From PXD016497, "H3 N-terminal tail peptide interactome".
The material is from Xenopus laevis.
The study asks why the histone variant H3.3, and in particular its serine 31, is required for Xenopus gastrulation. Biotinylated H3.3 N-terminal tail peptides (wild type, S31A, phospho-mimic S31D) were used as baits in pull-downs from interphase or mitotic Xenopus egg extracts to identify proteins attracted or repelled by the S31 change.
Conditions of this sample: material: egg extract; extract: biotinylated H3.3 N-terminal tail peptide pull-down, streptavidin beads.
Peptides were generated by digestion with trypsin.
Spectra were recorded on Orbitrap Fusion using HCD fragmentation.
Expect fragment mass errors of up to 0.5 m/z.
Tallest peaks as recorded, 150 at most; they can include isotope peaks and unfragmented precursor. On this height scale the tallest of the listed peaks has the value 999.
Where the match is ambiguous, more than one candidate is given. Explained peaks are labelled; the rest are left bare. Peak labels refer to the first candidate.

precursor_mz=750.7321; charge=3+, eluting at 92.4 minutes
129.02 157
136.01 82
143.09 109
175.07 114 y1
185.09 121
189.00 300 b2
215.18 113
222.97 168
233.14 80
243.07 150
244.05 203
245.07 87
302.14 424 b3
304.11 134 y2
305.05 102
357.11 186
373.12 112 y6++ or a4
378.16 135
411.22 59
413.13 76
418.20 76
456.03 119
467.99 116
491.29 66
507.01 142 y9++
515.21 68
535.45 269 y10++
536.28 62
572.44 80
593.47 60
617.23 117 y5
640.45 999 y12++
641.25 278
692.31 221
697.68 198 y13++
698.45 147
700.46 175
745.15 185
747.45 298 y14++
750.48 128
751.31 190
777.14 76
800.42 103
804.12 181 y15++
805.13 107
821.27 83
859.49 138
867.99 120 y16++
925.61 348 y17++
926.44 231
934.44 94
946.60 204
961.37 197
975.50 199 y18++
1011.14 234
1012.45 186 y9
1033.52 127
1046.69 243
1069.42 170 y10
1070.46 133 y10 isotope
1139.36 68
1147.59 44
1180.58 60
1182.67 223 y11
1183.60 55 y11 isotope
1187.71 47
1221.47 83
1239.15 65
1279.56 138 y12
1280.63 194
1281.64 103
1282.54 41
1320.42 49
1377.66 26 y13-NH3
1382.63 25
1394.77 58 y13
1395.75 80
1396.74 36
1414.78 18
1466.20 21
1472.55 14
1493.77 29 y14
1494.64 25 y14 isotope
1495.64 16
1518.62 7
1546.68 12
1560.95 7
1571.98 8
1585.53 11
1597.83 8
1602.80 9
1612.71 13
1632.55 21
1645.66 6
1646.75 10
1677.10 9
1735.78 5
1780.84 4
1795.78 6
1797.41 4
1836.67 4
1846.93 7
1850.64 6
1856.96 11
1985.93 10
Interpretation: MGLVDQLVDPLGPGLKSPEER
Confidence: 99%
PTMs: none
Precursor error: +0.8 ppm
Share of listed intensity explained: 42%
Cleavages seen: 14 of 20
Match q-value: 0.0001